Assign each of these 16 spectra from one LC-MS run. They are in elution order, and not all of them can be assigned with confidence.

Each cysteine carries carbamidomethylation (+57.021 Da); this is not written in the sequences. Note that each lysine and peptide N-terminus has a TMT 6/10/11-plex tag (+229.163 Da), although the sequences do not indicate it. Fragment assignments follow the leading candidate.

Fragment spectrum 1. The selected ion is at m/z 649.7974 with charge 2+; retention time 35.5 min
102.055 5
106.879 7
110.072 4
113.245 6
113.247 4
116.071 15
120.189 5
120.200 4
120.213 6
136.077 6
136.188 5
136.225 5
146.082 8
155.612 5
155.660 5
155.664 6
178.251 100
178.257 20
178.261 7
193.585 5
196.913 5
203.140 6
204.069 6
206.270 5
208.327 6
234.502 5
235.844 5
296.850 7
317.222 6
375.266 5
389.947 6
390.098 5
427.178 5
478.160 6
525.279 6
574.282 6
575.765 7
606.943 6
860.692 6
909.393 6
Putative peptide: no reliable match

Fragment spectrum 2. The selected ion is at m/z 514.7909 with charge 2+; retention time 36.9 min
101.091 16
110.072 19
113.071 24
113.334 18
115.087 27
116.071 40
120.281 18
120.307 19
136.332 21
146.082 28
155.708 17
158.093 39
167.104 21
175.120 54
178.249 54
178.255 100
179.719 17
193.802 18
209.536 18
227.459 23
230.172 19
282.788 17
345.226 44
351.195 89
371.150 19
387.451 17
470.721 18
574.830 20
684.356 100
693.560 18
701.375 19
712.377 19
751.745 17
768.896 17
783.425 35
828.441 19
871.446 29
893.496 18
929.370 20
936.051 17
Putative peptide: no confident match

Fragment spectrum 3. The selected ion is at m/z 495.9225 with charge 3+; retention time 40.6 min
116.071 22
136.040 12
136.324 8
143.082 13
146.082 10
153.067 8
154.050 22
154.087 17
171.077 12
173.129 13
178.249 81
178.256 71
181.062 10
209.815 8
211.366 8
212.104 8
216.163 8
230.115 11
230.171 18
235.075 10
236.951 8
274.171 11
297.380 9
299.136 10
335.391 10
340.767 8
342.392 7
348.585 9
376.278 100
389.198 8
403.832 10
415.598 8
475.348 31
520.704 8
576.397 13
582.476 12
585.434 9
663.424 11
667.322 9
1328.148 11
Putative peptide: no peptide assigned

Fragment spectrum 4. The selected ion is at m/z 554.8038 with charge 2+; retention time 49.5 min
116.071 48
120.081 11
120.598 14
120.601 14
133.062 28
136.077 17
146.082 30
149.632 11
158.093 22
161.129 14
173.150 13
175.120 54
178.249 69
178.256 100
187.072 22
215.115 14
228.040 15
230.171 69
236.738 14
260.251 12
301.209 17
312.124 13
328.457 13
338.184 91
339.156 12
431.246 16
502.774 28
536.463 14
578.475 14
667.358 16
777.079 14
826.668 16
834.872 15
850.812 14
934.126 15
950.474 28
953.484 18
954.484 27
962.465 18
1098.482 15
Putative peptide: unknown

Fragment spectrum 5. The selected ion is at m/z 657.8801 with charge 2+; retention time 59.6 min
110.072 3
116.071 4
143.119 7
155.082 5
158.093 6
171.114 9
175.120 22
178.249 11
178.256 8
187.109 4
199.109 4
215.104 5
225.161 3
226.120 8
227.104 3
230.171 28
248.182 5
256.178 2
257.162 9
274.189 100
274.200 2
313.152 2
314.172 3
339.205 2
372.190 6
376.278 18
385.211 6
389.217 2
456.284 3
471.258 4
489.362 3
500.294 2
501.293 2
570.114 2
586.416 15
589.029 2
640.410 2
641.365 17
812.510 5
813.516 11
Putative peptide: none found

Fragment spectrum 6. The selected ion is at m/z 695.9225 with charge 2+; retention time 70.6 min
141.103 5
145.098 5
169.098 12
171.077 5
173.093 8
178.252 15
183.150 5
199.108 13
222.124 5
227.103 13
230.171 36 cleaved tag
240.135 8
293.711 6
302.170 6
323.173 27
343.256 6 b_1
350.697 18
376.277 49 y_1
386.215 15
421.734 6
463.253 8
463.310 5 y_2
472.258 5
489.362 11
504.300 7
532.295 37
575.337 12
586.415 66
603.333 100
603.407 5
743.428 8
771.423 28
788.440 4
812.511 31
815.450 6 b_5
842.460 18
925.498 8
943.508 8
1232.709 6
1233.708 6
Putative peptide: LETQNISK [65%]

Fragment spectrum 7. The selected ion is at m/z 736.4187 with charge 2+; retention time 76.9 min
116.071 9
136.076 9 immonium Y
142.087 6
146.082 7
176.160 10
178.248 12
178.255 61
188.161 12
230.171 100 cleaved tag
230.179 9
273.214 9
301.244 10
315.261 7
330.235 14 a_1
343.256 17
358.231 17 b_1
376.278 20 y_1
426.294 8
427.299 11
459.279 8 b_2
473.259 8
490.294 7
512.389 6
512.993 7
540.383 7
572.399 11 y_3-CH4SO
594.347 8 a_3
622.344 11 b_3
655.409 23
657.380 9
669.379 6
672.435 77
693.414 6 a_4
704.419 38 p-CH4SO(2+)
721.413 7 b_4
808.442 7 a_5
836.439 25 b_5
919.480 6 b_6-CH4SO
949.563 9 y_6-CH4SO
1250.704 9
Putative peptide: QTYVDM(ox)LK [85%]

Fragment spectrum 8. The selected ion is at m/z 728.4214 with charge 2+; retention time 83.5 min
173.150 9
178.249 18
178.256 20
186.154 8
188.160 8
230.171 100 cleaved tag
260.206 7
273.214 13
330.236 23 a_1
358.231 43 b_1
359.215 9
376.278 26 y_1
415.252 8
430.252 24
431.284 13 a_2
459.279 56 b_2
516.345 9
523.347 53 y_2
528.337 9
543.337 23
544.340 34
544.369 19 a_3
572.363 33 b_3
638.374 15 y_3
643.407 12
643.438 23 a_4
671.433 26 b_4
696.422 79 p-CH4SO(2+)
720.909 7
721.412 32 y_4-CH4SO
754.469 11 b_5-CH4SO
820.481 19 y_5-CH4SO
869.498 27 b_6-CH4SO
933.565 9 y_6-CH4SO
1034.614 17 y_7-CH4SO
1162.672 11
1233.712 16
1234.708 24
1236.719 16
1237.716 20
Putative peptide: QTIVM(ox)DFK [95%]

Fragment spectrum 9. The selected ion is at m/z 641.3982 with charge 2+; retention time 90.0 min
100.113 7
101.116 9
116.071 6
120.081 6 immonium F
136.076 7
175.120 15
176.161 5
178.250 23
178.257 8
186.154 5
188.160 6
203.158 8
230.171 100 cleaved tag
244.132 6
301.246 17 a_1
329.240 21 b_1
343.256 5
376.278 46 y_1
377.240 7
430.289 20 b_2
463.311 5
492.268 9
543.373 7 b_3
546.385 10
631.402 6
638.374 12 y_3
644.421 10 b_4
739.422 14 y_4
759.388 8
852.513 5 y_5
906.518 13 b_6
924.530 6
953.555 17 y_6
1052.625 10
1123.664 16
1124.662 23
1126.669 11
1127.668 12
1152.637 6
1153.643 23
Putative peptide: VTITFDK [75%]

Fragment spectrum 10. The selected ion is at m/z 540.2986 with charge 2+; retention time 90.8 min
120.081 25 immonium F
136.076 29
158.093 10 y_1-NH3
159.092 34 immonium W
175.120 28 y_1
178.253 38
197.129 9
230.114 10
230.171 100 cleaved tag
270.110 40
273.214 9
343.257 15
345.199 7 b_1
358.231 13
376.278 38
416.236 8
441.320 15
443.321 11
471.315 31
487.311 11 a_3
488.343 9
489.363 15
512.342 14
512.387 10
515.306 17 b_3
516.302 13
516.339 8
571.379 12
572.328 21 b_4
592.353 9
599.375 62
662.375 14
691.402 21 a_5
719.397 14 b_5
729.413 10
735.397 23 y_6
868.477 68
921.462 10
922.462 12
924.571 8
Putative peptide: DGLGFWR [70%]

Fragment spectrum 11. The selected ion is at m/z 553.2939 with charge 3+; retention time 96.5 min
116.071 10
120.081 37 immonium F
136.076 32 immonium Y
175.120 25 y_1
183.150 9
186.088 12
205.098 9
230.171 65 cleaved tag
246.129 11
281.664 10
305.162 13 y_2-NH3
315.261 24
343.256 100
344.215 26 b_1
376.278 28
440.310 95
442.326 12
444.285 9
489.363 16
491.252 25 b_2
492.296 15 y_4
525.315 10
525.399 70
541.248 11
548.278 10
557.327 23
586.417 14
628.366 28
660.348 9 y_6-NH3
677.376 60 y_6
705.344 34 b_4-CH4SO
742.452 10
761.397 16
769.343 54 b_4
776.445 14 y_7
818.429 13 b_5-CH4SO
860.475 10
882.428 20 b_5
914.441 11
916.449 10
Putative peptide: NM(ox)YDLVGQGLFR [95%]

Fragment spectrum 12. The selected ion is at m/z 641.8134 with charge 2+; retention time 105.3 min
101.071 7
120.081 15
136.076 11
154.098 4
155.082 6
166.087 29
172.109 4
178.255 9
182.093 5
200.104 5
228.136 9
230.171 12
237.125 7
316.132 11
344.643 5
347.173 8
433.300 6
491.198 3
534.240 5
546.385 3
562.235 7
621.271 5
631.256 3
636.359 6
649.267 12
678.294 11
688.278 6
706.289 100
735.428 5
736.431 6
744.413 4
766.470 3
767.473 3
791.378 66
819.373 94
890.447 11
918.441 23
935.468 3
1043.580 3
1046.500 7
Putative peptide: no peptide assigned

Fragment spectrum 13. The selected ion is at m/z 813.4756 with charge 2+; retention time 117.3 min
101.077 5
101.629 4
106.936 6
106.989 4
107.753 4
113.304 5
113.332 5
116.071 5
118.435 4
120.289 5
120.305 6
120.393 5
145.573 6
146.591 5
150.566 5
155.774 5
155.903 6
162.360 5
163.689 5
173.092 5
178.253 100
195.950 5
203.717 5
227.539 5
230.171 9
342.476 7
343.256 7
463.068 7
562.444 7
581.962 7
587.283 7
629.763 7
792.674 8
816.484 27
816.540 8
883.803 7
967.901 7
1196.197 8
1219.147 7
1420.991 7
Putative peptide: unknown

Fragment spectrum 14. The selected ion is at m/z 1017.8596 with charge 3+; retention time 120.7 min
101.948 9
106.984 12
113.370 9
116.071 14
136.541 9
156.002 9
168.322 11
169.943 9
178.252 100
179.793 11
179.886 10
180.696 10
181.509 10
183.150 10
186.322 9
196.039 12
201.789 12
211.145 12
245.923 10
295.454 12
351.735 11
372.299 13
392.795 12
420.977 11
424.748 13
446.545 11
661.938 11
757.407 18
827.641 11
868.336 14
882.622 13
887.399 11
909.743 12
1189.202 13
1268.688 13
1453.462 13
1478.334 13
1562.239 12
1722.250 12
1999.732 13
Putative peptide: unassigned

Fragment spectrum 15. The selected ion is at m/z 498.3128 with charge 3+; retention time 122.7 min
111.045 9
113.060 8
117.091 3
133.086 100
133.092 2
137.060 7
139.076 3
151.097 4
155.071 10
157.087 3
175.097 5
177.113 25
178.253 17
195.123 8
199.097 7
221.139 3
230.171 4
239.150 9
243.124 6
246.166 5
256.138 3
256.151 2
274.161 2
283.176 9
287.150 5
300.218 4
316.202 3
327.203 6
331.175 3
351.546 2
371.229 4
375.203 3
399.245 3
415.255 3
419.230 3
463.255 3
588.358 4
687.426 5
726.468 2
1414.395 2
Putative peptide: unknown

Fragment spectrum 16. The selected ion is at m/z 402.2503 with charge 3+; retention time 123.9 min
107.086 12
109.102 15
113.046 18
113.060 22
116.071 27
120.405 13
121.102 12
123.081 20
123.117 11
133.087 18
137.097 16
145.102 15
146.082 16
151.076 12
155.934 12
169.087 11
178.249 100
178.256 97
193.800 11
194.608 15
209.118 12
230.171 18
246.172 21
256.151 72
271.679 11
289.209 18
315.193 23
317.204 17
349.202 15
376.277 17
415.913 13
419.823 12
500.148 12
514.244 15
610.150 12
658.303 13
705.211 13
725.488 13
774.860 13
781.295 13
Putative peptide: not identified

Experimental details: In terms of species, the sample is from Desulfitobacterium hafniense DCB-2. Recorded for this sample: strain: DCB-2; material: cells; extract: OFF-Gel peptide fraction; fraction: 06. For digestion, trypsin was used. The fragmentation method was HCD, and the measurements were made on Orbitrap Fusion Lumos.